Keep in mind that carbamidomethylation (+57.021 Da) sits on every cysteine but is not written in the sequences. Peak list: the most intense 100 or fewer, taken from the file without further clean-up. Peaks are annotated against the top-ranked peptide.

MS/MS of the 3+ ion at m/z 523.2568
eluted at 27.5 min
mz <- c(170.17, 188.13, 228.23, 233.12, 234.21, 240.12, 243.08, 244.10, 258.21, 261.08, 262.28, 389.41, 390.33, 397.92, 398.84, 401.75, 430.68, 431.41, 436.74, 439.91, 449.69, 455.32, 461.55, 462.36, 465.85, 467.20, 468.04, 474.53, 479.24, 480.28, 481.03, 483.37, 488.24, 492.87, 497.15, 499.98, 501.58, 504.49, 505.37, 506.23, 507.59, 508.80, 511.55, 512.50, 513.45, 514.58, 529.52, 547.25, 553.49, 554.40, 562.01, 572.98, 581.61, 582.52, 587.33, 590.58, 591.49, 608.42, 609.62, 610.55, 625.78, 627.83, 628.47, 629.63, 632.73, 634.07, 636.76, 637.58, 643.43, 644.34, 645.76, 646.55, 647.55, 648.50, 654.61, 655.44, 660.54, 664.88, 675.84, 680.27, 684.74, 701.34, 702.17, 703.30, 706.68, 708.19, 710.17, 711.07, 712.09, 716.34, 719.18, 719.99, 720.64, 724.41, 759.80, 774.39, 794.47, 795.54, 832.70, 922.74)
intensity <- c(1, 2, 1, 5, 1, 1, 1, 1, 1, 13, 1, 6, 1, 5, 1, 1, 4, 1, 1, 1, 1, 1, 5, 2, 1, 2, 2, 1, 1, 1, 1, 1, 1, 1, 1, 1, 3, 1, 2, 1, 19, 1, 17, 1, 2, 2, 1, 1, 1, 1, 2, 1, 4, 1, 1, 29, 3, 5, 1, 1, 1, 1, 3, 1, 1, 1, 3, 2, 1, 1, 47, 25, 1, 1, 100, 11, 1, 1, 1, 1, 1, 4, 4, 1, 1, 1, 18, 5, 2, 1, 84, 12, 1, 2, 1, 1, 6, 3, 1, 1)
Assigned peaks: [(461.55, "y4+"), (608.42, "y5+ +F"), (794.47, "y6+ +W"), (397.92, "y6++"), (511.55, "y8++ +VK"), (562.01, "y9++ +T"), (590.58, "y10++ +G"), (654.61, "y11++ +Q"), (719.18, "y12++ +E"), (261.08, "b2+ +ME"), (581.61, "y10-H2O++"), (645.76, "y11-H2O++"), (710.17, "y12-H2O++"), (628.47, "b6-H2O+"), (233.12, "a2+"), (609.62, "y5+ M+1"), (629.63, "b6-H2O+ M+1"), (795.54, "y6+ M+1")]
Assignment: MEQGTVKWFNAEK
Estimated probability: 0.99
Elemental formula: C70H106N18O21S
Calculated monoisotopic mass: 1566.7501 Da
Precursor mass error: -1.0 ppm
Intensity explained: 67%
Bond coverage: 8 of 12
Observed mass: 1566.749 Da
Residues whose order the peaks leave open: V6-K7, N10-K13

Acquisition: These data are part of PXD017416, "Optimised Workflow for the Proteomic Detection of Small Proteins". Species sampled: Bacillus subtilis subsp. subtilis str. 168. Experimental condition: strain: 168 trp+; material: cells (intracellular proteins); extract: Arg-C digest; method: LTQ Orbitrap Elite, CID. The technique used to fragment the peptides was CID. Fragments were measured at unit resolution, so match them within 0.5 m/z.